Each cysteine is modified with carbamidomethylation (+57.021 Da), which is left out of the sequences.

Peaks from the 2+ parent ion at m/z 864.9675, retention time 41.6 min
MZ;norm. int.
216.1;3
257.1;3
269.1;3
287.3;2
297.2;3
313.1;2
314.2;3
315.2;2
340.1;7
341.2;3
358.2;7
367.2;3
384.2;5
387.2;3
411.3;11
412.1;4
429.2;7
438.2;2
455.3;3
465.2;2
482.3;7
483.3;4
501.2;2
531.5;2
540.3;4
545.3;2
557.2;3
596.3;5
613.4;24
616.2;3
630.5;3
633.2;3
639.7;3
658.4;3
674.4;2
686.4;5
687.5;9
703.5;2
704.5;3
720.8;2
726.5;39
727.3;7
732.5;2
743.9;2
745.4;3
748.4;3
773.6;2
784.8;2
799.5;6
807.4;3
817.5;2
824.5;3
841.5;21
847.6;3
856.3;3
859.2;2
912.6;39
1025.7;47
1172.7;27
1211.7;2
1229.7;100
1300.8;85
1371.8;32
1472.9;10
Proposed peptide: AANTAAGFLAELPEVVR
Confidence: confident, 99%
Modified residues: none; Monoisotopic mass: 1727.9206 Da; Error: -0.1 ppm; Bonds covered: 8 of 16; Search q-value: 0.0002; Precursor neutral mass: 1727.920 Da; Order not fixed by the main ion series: A1-N3, E11-R17
Matched peaks:
257.1	b3
340.1	b4-H2O
358.2	b4
411.3	b5-H2O
429.2	b5
482.3	b6-H2O
540.3	b7-NH3
557.2	b7
687.5	b8-NH3
704.5	b8
799.5	b9-H2O
817.5	b9
824.5	y7-NH3
841.5	y7
912.6	y8
1025.7	y9
1172.7	y10
1211.7	y11-H2O
1229.7	y11
1300.8	y12
1371.8	y13
1472.9	y14

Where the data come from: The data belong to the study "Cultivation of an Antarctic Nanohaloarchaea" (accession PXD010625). Experimental condition: run type: fraction series; organism: Candidatus Nanohaloarchaeum antarcticus with Halorubrum lacusprofundi (enrichment co-culture); material: cells (whole cell protein extract); extract: SDS-PAGE gel slice, in-gel trypsin digest; fraction: gel slice 52-95 kDa. The protease used was trypsin. The mass spectrometer was Orbitrap Fusion Lumos. Low-resolution MS/MS; allow 0.5 m/z on fragment masses.